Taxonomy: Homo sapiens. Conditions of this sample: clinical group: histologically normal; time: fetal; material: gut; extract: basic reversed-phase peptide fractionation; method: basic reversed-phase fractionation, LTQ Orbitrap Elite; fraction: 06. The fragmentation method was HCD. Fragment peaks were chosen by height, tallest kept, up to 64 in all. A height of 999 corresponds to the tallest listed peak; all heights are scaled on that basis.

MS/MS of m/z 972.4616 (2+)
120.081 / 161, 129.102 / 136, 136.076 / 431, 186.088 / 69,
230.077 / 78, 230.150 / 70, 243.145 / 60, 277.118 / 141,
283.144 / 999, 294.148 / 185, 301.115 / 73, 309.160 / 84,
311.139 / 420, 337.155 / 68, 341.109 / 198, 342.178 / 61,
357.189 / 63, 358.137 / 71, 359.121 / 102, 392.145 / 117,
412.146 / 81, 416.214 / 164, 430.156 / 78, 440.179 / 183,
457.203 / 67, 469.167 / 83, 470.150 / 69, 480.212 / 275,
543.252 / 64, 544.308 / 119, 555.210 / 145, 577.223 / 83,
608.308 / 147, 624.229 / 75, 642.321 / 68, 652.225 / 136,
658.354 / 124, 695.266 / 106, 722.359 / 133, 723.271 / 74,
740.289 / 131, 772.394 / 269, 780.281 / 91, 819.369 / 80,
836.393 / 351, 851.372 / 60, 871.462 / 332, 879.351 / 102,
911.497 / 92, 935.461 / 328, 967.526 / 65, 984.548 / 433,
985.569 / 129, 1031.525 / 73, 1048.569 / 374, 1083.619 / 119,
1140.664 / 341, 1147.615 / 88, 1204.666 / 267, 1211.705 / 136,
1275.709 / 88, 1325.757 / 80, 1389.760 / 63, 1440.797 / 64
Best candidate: YFEDNAGVIVNNKGEM(+15.99)K - very strong, 99%
Modified residues: oxidation on M16 | Elemental formula: C84H130N22O29S | Matched intensity: 72% | Backbone bonds with an ion: 10 of 16
Annotated peaks:
120.081  immonium F
129.102  y1-H2O
136.076  immonium Y
186.088  internal-NA
230.077  internal-DN
230.150  y2-CH4SO
243.145  internal-NK
277.118  y2-NH3
283.144  a2
294.148  y2
301.115  internal-DNA
311.139  b2
341.109  internal-EDN-H2O
342.178  internal-NAGV
357.189  internal-NNK
358.137  internal-DNAG
359.121  internal-EDN
392.145  internal-FED
416.214  y4-CH4SO
430.156  internal-EDNA
440.179  b3
480.212  y4
544.308  y5-CH4SO
555.210  b4
608.308  y5
652.225  b5-NH3
658.354  y6-CH4SO
740.289  b6
772.394  y7-CH4SO
780.281  b7-NH3
819.369  y7-NH3
836.393  y7
871.462  y8-CH4SO
879.351  b8-NH3
935.461  y8
984.548  y9-CH4SO
1031.525  y9-NH3
1083.619  y10-CH4SO
1147.615  y10